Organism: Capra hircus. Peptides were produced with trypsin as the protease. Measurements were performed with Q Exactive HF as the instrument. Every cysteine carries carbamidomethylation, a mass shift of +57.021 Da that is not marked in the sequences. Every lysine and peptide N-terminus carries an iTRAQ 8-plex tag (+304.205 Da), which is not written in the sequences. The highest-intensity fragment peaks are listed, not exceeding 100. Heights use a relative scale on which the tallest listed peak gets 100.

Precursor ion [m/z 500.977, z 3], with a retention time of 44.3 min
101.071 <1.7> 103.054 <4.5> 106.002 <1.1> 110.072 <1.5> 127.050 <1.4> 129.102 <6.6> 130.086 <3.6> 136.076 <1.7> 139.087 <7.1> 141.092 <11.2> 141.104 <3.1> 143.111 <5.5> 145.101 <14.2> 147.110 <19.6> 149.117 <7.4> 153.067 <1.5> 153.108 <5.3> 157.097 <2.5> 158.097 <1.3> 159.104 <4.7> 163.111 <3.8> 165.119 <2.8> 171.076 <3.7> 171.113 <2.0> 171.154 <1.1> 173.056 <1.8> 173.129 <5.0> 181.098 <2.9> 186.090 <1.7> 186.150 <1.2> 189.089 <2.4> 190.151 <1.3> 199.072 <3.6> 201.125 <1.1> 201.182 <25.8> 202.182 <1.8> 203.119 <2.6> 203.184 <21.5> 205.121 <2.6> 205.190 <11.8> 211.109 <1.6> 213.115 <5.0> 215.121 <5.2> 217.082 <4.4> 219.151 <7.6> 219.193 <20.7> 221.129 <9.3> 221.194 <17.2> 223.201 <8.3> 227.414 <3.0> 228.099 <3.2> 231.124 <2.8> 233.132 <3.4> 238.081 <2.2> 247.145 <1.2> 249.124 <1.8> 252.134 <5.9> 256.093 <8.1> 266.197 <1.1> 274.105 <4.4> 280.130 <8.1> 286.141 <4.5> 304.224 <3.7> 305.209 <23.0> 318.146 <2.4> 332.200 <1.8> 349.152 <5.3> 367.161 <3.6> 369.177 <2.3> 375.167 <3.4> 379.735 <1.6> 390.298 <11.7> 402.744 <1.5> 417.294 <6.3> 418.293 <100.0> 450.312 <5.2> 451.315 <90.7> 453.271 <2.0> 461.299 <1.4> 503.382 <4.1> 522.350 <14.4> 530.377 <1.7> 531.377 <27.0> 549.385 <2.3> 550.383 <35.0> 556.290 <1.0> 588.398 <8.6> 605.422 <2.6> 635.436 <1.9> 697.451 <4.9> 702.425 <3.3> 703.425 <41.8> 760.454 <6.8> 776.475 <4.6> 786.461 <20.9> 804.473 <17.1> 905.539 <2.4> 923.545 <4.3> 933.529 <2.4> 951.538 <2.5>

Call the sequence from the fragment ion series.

At charge 3+, a precursor m/z of 500.977 gives a neutral mass of 1499.909 Da.

y ladder, read from the C-terminal end, beginning with water plus a proton (19.018):
y1 451.315: +432.297 = K(+304.21)
y2 550.383: +99.068 = V
y3 697.451: +147.068 = F
From the last y ion to the intact peptide (MH+): 803.47 = a stretch that the mass alone does not identify

From the N-terminus, the b series, with one proton (1.007) as its origin:
b1 418.293: +417.286 = L/I with the terminal +304.21
b2 531.377: +113.084 = L/I
b3 588.398: +57.021 = G
b4 703.425: +115.027 = D
b5 804.473: +101.048 = T
b6 951.538: +147.065 = F
Taking water and the last b ion from MH+ leaves 531.37 = a gap (could be K(+304.21) + V, in either order)

Matched to IIGDTFVK, 1499.917 Da calc. Note that the steps do not separate L from I.

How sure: near certain
What each peak is: 451.315 -> y(1); 550.383 -> y(2); 697.451 -> y(3); 418.293 -> b(1); 531.377 -> b(2); 588.398 -> b(3); 703.425 -> b(4); 804.473 -> b(5); 951.538 -> b(6); 786.461 -> b(5)-H2O; 933.529 -> b(6)-H2O; 390.298 -> a(1); 503.382 -> a(2); 776.475 -> a(5); 923.545 -> a(6); 171.113 -> internal-IG; 173.056 -> internal-GD; 199.072 -> internal-DT-H2O; 217.082 -> internal-DT; 249.124 -> internal-TF; 305.209 -> cleaved tag